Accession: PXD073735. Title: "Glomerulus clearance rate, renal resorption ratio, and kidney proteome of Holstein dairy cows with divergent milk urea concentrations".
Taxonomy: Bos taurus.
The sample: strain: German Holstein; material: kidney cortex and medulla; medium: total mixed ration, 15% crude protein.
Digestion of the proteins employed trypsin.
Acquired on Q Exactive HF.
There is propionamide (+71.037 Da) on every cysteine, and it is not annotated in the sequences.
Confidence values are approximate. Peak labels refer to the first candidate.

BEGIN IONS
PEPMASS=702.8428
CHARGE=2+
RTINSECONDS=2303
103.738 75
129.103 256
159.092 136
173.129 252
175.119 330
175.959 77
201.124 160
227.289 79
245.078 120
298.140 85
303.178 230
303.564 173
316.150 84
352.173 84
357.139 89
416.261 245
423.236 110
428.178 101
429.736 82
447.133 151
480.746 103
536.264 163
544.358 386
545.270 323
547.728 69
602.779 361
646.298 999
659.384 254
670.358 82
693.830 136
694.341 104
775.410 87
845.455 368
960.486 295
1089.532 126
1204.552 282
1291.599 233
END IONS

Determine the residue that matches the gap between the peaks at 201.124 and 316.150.
With a residue mass of 115.027, aspartate (D) matches the gap of 115.026.

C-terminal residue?
R, that is, arginine.

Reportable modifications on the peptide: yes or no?
No modification to report.

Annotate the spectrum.
- 159.092: Imm-W
- 173.129: a2
- 175.119: y1
- 201.124: b2
- 245.078: internal DE
- 298.140: b3-H2O
- 303.178: y2
- 316.150: b3
- 416.261: y3
- 423.236: y6++
- 447.133: internal SDED
- 480.746: y7++
- 536.264: y8-H2O++
- 544.358: y4
- 545.270: y8++
- 602.779: y9++
- 646.298: y10++
- 659.384: y5
- 693.830: precursor-H2O++
- 845.455: y6
- 960.486: y7
- 1089.532: y8
- 1204.552: y9
- 1291.599: y10

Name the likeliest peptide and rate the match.
ISDEDWDKIQR
Chance of being right: 0.99

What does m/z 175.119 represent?
m/z 175.119 is labelled y1, which refers to the last residue (R), charge 1+.

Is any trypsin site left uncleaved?
1, namely after K8.

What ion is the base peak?
m/z 646.298 = y10++; the last 10 residues (SDEDWDKIQR), charge 2+.